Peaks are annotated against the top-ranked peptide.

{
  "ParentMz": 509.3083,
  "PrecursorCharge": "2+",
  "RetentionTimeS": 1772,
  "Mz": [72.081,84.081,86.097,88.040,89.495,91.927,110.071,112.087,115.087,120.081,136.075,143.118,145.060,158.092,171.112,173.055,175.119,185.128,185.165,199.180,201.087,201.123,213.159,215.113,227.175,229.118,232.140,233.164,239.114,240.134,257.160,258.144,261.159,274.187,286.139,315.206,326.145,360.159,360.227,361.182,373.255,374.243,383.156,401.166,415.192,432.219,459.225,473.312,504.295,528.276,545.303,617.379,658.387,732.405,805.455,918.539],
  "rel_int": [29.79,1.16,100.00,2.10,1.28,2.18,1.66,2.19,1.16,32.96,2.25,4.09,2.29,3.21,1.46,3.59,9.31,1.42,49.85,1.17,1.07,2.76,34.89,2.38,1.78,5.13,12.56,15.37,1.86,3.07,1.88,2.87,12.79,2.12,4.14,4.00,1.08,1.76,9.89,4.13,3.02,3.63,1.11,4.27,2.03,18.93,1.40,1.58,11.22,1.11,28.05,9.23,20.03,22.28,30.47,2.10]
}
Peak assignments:
y1 +R: 175.119
y2 +G: 232.140
y3 +E: 361.182
y4 +A: 432.219
y5 +I: 545.303
y6 +L: 658.387
y7 +F: 805.455
y8 +L: 918.539
b2 +VL: 213.159
b3 +F: 360.227
b4 +L: 473.312
y1-NH3: 158.092
y2-NH3: 215.113
y4-NH3: 415.192
y5-NH3: 528.276
a2: 185.165
internal IA: 185.128
internal LI-CO: 199.180
internal AE: 201.087
internal LI: 227.175
internal LF-CO: 233.164
internal LF: 261.159
internal LFL: 374.243
V immonium: 72.081
L/I immonium: 86.097
R-NH3 immonium: 112.087
F immonium: 120.081
Peptide candidates:
1. VLFLIAEGR, probability 0.99
Calculated monoisotopic mass: 1016.6019 Da; Error: +0.2 ppm; Matched intensity: 80%; Backbone bonds with an ion: 8 of 8; Measured neutral mass: 1016.602 Da
Looks chimeric with: DGIDIMVVR (2+, m/z 509.27): b2 173.055, y2 274.187, b3 286.139, y3 373.255, b4 401.166, y4 504.295, y5 617.379, y6 732.405

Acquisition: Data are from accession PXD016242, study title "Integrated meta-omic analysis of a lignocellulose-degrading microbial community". The sample: organism: SEM1b microbial consortium (Ruminiclostridium thermocellum, Coprothermobacter proteolyticus, Methanothermobacter thermautotrophicus and others); material: cells from culture; medium: spruce cellulose medium; time: 18 h. Digestion protease: trypsin. The measurements used Q Exactive as the mass spectrometer and HCD for fragmentation.